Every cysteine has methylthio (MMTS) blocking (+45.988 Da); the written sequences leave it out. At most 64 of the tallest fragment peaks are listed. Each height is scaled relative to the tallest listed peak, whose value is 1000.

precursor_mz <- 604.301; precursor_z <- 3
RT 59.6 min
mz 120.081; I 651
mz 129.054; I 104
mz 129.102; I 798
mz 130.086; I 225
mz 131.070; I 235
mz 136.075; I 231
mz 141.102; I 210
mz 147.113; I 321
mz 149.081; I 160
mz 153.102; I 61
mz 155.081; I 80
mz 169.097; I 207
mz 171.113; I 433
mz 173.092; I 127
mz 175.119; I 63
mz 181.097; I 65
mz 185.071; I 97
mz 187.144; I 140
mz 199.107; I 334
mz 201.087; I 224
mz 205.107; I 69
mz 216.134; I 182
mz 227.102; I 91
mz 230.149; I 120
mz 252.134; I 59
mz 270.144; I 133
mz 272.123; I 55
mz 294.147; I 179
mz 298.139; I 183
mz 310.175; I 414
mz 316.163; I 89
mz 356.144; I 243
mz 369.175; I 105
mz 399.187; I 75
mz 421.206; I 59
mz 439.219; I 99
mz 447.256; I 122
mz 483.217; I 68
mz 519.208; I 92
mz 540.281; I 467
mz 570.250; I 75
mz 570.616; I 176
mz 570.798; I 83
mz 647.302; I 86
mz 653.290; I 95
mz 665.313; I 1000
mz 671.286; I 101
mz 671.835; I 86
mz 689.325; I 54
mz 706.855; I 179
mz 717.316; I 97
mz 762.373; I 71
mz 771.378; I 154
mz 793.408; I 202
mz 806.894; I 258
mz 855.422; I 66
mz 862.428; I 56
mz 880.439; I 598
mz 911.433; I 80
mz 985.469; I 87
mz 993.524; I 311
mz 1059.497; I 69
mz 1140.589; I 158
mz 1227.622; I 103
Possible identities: {"TPAEANSFLSKPEEYK": "near certain"}
Backbone bonds with an ion: 13 of 15
Organism: Marchantia polymorpha
Precursor neutral mass: 1809.881 Da
Order not fixed by the main ion series: A5-N6, P12-E13
Peak annotations:
mz 120.081; I 651; assignment F immonium
mz 129.054; I 104; assignment unknown
mz 129.102; I 798; assignment y1-H2O
mz 130.086; I 225; assignment y1-NH3
mz 131.070; I 235; assignment unknown
mz 136.075; I 231; assignment Y immonium
mz 141.102; I 210; assignment int. PA-CO
mz 147.113; I 321; assignment y1
mz 149.081; I 160; assignment unknown
mz 153.102; I 61; assignment unknown
mz 155.081; I 80; assignment unknown
mz 169.097; I 207; assignment int. PA
mz 171.113; I 433; assignment a2
mz 173.092; I 127; assignment int. AE-CO
mz 175.119; I 63; assignment unknown
mz 181.097; I 65; assignment b2-H2O
mz 185.071; I 97; assignment unknown
mz 187.144; I 140; assignment unknown
mz 199.107; I 334; assignment b2
mz 201.087; I 224; assignment int. AE
mz 205.107; I 69; assignment unknown
mz 216.134; I 182; assignment int. SK
mz 227.102; I 91; assignment int. PE
mz 230.149; I 120; assignment unknown
mz 252.134; I 59; assignment b3-H2O
mz 270.144; I 133; assignment b3
mz 272.123; I 55; assignment int. AEA
mz 294.147; I 179; assignment unknown
mz 298.139; I 183; assignment int. PAE
mz 310.175; I 414; assignment y2
mz 316.163; I 89; assignment unknown
mz 356.144; I 243; assignment int. PEE
mz 369.175; I 105; assignment int. PAEA
mz 399.187; I 75; assignment b4
mz 421.206; I 59; assignment y3-H2O
mz 439.219; I 99; assignment y3
mz 447.256; I 122; assignment unknown
mz 483.217; I 68; assignment int. PAEAN
mz 519.208; I 92; assignment int. PEEY
mz 540.281; I 467; assignment unknown
mz 570.250; I 75; assignment int. PAEANS
mz 570.616; I 176; assignment y15 3+
mz 570.798; I 83; assignment y9 2+
mz 647.302; I 86; assignment y5-H2O
mz 653.290; I 95; assignment b7-H2O
mz 665.313; I 1000; assignment y5
mz 671.286; I 101; assignment unknown
mz 671.835; I 86; assignment unknown
mz 689.325; I 54; assignment unknown
mz 706.855; I 179; assignment y12 2+
mz 717.316; I 97; assignment unknown
mz 762.373; I 71; assignment y13-H2O 2+
mz 771.378; I 154; assignment y13 2+
mz 793.408; I 202; assignment y6
mz 806.894; I 258; assignment y14 2+
mz 855.422; I 66; assignment y15 2+
mz 862.428; I 56; assignment y7-H2O
mz 880.439; I 598; assignment y7
mz 911.433; I 80; assignment unknown
mz 985.469; I 87; assignment unknown
mz 993.524; I 311; assignment y8
mz 1059.497; I 69; assignment unknown
mz 1140.589; I 158; assignment y9
mz 1227.622; I 103; assignment y10

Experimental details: The sample was taken from Marchantia polymorpha. Proteolysis: trypsin. Data were collected with HCD fragmentation on Orbitrap Exploris 480.